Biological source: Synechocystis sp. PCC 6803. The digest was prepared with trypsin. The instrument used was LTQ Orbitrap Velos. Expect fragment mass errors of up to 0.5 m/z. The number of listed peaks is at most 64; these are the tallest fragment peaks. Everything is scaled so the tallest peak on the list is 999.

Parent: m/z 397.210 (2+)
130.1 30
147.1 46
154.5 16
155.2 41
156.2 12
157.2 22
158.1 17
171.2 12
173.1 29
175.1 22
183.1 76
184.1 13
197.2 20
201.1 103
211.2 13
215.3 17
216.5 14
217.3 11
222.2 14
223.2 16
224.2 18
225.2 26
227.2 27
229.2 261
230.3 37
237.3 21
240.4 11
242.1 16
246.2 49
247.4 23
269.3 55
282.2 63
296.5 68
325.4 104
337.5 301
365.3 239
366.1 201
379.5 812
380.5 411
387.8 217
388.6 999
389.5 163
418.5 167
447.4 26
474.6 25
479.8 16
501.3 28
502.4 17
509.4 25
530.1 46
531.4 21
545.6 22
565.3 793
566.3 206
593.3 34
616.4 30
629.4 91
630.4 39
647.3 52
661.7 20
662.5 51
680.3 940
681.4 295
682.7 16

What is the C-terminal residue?
The residue is lysine (K).

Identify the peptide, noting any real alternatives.
1) IDM(+15.99)ATVK (very strong)

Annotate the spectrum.
y1-NH3 at 130.1; y1 at 147.1; a2 at 201.1; b2 at 229.2; y2 at 246.2; prec-H2O 2+ at 388.6; y4 at 418.5; y5 at 565.3; y5 M+1 at 566.3; b6-H2O at 629.4; b6-H2O M+1 at 630.4; b6 at 647.3; y6 at 680.3; y6 M+1 at 681.4

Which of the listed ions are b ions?
b2 and b6.

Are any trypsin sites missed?
Zero.

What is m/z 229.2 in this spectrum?
The ion observed at m/z 229.2 is b2. It represents the first 2 residues (ID), charge 1+.

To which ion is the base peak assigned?
m/z 388.6 corresponds to prec-H2O 2+, i.e. the whole peptide after loss of water.